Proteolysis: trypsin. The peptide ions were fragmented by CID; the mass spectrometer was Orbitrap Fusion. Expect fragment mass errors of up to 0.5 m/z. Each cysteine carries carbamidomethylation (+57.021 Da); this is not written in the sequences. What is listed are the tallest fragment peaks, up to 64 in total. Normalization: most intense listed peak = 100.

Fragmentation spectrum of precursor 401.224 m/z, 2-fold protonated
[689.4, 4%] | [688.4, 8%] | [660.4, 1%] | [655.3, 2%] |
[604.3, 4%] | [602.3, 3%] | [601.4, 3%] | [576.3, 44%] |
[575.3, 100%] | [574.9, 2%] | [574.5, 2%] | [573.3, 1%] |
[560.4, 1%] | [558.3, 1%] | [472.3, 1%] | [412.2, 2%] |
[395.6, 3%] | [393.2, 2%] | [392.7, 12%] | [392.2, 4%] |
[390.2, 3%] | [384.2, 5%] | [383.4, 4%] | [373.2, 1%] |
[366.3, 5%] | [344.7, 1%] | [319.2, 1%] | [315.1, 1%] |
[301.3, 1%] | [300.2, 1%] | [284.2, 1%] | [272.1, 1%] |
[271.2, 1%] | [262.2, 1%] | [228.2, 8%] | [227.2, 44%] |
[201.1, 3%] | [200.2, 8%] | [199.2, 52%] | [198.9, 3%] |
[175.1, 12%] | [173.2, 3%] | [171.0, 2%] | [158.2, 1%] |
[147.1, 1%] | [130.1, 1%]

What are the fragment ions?
  199.2 a2
  227.2 b2
  384.2 a4
  390.2 y4
  392.2 parent-H2O++
  575.3 y6
  576.3 y6 iso1
  688.4 y7
  689.4 y7 iso1

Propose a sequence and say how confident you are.
* LLGQAGDK 99%